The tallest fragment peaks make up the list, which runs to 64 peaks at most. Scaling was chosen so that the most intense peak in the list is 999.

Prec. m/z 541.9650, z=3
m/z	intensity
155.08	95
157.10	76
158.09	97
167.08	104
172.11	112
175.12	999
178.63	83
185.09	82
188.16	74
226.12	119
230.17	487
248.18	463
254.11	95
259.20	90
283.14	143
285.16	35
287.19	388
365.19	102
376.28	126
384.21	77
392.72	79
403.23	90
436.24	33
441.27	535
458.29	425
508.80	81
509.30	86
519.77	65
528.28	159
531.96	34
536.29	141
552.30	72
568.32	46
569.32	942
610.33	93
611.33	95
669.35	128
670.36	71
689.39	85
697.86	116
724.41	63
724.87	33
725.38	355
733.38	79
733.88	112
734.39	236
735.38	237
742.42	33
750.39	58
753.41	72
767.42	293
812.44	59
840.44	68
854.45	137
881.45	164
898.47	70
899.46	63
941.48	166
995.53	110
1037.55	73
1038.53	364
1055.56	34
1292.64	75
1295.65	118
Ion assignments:
int. PG	155.08
int. PS-CO	157.10
y1-NH3	158.09
int. PS-H2O	167.08
y1	175.12
int. PS	185.09
int. QP	226.12
tag ion	230.17
a1	259.20
int. PGQ	283.14
int. QR	285.16
b1	287.19
y6-NH3 2+	384.21
y6 2+	392.72
y3	403.23
y7 2+	436.24
b3	441.27
y9-NH3 2+	519.77
y9 2+	528.28
precursor-NH3 3+	536.29
b4-NH3	552.30
b4	569.32
int. PQRLD	610.33
b10 2+	611.33
y12 2+	669.35
y5-NH3	670.36
b12 2+	725.38
b6	753.41
y6-NH3	767.42
precursor 2+	812.44
b7	840.44
y7-NH3	854.45
y8-NH3	941.48
y9-H2O	1037.55
y9-NH3	1038.53
y9	1055.56
Putative IDs:
1) (tmt)-GPGQPSSPQRLDR - 0.99
Modified residues: a TMT 6/10/11-plex tag on the N-terminus; Chemical formula: C65[13C]4H115N22[15N]O22; Monoisotopic mass: 1622.8692 Da; Cleavages seen: 7 of 12; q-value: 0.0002; Protein's organism: Homo sapiens; Residues the ladder does not order: P2-G3, P5-S6, P8-R10, L11-D12

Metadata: The biological source of the sample is Homo sapiens. The peptides result from digestion with trypsin. The measurements used Q Exactive as the mass spectrometer and HCD for fragmentation.